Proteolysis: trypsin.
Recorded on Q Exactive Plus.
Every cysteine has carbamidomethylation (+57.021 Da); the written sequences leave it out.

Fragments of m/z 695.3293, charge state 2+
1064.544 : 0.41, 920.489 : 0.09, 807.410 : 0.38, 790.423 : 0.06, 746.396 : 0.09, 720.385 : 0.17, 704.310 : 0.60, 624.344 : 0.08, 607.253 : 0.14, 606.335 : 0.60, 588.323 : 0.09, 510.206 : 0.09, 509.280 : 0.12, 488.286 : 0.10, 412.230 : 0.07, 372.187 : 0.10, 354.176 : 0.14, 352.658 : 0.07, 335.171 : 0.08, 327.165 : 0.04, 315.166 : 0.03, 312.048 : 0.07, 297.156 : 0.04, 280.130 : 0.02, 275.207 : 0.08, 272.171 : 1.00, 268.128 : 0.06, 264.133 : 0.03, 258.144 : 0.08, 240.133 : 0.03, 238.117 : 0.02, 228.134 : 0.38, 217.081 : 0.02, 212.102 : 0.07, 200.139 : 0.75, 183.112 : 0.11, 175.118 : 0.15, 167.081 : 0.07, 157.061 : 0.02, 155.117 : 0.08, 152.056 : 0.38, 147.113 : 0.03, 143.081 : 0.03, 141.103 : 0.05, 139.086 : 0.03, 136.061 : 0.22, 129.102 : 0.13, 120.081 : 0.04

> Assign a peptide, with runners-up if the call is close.
NISGISNPPGT(+79.97)PR - firm, 99%

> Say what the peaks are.
- y(1), 175.118
- a(2), 200.139
- NP internal, 212.102
- b(2), 228.134
- ISG-H2O internal, 240.133
- ISG internal, 258.144
- y(2), 272.171
- b(3)-H2O, 297.156
- b(3), 315.166
- y(6)²⁺, 352.658
- b(4)-H2O, 354.176
- b(4), 372.187
- y(4)-H3PO4, 412.230
- y(5)-H3PO4, 509.280
- y(4), 510.206
- y(6)-H3PO4, 606.335
- y(5), 607.253
- y(6), 704.310
- y(8)-H3PO4, 807.410
- y(9)-H3PO4, 920.489
- y(11)-H3PO4, 1064.544

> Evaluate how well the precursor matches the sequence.
Calculated m/z 695.3297 implies an error of -0.6 ppm.